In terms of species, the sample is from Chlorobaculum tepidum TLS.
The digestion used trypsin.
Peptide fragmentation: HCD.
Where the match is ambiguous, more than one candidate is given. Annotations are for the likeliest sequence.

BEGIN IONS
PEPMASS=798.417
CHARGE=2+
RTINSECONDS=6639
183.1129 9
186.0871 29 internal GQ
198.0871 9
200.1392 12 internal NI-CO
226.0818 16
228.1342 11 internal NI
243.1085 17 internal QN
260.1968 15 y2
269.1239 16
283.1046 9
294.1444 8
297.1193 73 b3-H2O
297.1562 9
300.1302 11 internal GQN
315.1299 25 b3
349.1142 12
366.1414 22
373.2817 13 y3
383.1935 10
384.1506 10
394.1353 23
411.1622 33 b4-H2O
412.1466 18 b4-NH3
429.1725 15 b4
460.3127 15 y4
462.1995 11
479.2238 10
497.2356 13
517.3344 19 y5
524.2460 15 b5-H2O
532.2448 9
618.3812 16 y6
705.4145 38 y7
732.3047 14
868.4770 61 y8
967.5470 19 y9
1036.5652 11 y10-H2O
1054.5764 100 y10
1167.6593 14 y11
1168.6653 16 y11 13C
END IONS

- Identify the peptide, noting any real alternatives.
  EGQNISVYSTGSLLK
Confidence: 99%

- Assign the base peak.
  The ion y10 gives the peak at m/z 1054.5764; it corresponds to the last 10 residues (SVYSTGSLLK), charge 1+.

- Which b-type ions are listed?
  b3 and b4.

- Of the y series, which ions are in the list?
  y2, y3, y4, y5, y6, y7, y8, y9, y10 and y11.

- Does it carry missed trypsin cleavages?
  No site was missed.